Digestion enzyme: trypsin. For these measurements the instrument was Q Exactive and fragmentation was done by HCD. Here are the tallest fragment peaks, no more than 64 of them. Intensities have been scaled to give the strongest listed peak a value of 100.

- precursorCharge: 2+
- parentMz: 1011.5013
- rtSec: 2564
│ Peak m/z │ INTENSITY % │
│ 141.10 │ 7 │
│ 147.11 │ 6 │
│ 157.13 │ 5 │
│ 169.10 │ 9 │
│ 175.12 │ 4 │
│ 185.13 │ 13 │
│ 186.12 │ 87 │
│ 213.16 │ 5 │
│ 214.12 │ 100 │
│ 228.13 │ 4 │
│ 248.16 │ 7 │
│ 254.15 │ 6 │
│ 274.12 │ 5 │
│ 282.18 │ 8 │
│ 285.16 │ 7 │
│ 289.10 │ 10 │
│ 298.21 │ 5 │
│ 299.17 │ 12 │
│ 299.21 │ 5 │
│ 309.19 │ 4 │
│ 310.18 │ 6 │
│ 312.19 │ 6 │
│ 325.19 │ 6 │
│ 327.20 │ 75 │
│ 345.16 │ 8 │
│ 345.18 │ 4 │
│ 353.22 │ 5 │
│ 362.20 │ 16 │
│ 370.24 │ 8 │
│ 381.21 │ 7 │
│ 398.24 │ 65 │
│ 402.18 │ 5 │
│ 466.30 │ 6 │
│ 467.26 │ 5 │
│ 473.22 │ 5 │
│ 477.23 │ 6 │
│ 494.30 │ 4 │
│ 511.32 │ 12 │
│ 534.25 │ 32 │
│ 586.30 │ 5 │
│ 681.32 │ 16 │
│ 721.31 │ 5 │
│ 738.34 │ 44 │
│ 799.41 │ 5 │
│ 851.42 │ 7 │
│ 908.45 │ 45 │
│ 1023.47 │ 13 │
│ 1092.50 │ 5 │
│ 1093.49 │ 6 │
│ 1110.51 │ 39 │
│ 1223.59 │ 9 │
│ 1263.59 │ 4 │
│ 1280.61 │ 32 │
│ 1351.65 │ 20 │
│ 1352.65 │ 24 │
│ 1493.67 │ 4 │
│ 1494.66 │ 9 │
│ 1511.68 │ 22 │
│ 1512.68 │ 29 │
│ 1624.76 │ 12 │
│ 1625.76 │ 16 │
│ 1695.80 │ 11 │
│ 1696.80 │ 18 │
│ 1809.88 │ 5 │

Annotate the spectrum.
| m/z | ion |
|---|---|
| 147.11 | y1 +K |
| 248.16 | y2 +T |
| 362.20 | y3 +N |
| 477.23 | y4 +D |
| 534.25 | y5 +G |
| 681.32 | y6 +F |
| 738.34 | y7 +G |
| 851.42 | y8 +L |
| 908.45 | y9 +G |
| 1023.47 | y10 +D |
| 1110.51 | y11 +S |
| 1223.59 | y12 +I |
| 1280.61 | y13 +G |
| 1351.65 | y14 +A |
| 1511.68 | y15 +C(+57.02) |
| 1624.76 | y16 +L |
| 1695.80 | y17 +A |
| 214.12 | b2 +NV |
| 327.20 | b3 +I |
| 398.24 | b4 +A |
| 511.32 | b5 +L |
| 799.41 | b8 +C(+57.02)AG |
| 345.18 | y3-NH3 |
| 721.31 | y7-NH3 |
| 1092.50 | y11-H2O |
| 1263.59 | y13-NH3 |
| 1493.67 | y15-H2O |
| 1494.66 | y15-NH3 |
| 309.19 | b3-H2O |
| 310.18 | b3-NH3 |
| 381.21 | b4-NH3 |
| 494.30 | b5-NH3 |
| 186.12 | a2 |
| 299.21 | a3 |
| 370.24 | a4 |
| 157.13 | internal-IA-CO |
| 185.13 | internal-IA |
| 213.16 | internal-VI |
| 228.13 | internal-GLG |
| 274.12 | internal-LC(+57.02) |
| 289.10 | internal-C(+57.02)AG |
| 298.21 | internal-IAL |
| 345.16 | internal-ALC(+57.02) |
| 402.18 | internal-LC(+57.02)AG |
| 1352.65 | y14+i |
| 1512.68 | y15+i |
| 1625.76 | y16+i |
| 1696.80 | y17+i |

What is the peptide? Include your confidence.
NVIALC(+57.02)AGISDGLGFGDNTK
Estimated confidence: 0.99
Other contenders: none

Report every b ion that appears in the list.
b2, b3, b4, b5 and b8.

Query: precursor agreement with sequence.
The deviation from the calculated m/z of 1011.5017 is -0.4 ppm.

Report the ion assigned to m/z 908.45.
m/z 908.45 is identified as y9, representing the last 9 residues (GLGFGDNTK), charge 1+.

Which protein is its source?
Glycerol-3-phosphate dehydrogenase [NAD(P)+] (gpsA, A3DE75, Acetivibrio thermocellus), residues 191 to 210.